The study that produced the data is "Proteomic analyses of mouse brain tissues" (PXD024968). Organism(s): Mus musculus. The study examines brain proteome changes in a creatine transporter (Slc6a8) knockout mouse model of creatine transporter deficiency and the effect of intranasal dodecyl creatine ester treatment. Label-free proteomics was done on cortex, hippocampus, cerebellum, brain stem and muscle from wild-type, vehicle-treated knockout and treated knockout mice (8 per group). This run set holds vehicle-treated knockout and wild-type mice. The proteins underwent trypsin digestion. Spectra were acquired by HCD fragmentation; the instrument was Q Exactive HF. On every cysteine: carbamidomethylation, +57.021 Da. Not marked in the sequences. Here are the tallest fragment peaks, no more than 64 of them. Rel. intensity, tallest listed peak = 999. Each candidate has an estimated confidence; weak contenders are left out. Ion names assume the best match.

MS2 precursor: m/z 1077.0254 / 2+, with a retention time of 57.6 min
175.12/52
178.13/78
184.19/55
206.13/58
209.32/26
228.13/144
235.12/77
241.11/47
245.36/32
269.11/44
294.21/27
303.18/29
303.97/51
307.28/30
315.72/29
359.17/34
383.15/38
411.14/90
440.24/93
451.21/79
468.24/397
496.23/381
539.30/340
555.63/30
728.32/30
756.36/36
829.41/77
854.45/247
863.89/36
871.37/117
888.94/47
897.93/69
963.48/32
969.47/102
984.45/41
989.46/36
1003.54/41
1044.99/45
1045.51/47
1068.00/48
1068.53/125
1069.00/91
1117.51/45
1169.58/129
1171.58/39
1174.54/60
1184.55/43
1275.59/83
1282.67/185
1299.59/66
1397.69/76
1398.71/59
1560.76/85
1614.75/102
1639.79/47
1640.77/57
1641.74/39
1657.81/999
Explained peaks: 175.12 y1 +R | 303.18 y3 +AG | 440.24 y4 +H | 539.30 y5 +V | 854.45 y8 +SLD | 969.47 y9 +D | 1068.53 y10 +V | 1169.58 y11 +T | 1282.67 y12 +L | 1397.69 y13 +D | 1560.76 y14 +Y | 1657.81 y15 +P | 829.41 y15++ | 897.93 y16++ +H | 963.48 y17++ +M | 228.13 b2 +LN | 359.17 b3 +M | 496.23 b4 +H | 756.36 b6 +PY | 871.37 b7 +D | 984.45 b8 +L | 1299.59 b11 +TVD | 1614.75 b14 +SLD | 1639.79 y15-H2O | 1640.77 y15-NH3 | 888.94 y16-H2O++ | 468.24 a4 | 235.12 int HP | 241.11 int MH-CO | 269.11 int MH | 383.15 int NMH
Peptide: LNMHPYDLTVDSLDVHAGR 99%
Modifications: none; Theoretical neutral mass: 2152.0371 Da; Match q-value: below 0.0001; Neutral mass: 2152.036 Da